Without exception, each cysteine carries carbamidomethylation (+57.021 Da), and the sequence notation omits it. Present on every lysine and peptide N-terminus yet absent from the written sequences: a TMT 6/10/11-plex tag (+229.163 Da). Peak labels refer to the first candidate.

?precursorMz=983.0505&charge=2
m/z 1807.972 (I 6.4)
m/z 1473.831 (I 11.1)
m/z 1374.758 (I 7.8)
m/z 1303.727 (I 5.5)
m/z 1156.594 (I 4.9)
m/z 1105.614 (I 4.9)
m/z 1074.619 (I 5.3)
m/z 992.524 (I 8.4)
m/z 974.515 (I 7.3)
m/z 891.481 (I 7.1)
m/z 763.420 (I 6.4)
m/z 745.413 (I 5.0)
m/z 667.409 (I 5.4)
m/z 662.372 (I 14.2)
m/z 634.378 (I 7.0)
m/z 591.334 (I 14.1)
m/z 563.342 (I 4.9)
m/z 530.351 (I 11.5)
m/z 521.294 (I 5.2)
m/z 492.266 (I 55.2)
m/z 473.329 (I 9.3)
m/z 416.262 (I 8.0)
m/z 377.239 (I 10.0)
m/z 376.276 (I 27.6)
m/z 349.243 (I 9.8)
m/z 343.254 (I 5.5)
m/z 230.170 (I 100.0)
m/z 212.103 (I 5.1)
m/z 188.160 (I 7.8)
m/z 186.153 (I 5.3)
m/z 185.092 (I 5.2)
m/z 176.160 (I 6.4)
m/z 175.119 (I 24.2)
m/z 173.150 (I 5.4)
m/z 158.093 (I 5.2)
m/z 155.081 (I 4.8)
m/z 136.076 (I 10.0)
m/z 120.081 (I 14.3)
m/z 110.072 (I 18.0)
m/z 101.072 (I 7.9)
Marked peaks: 175.119 = y1 +R, 416.262 = y3 +QL, 1074.619 = y9, 1303.727 = y11 +TQ, 1374.758 = y12 +A, 1473.831 = y13 +V, 377.239 = b1 +F, 492.266 = b2 +D, 591.334 = b3 +V, 662.372 = b4 +A, 763.420 = b5 +T, 891.481 = b6 +Q, 992.524 = b7 +T, 1105.614 = b8 +L, 158.093 = y1-NH3, 745.413 = b5-H2O, 349.243 = a1, 563.342 = a3, 634.378 = a4, 101.072 = Q immonium, 120.081 = F immonium, 230.170 = intact tag
Sequences that fit:
1. FDVATQTLLTTEQLR - secure, 99%
Modifications: only the fixed ones
Precursor error: +4.2 ppm
Matched intensity: 69%
Bonds covered: 10 of 14
Species: Mus musculus
Observed mass: 1964.086 Da
Order taken from the database: L9-E12, Q13-L14

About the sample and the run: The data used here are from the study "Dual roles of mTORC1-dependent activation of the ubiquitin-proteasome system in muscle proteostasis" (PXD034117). Species sampled: Mus musculus. Sample conditions: material: skeletal muscle. Proteins were digested with trypsin. The spectra were recorded on Q Exactive HF.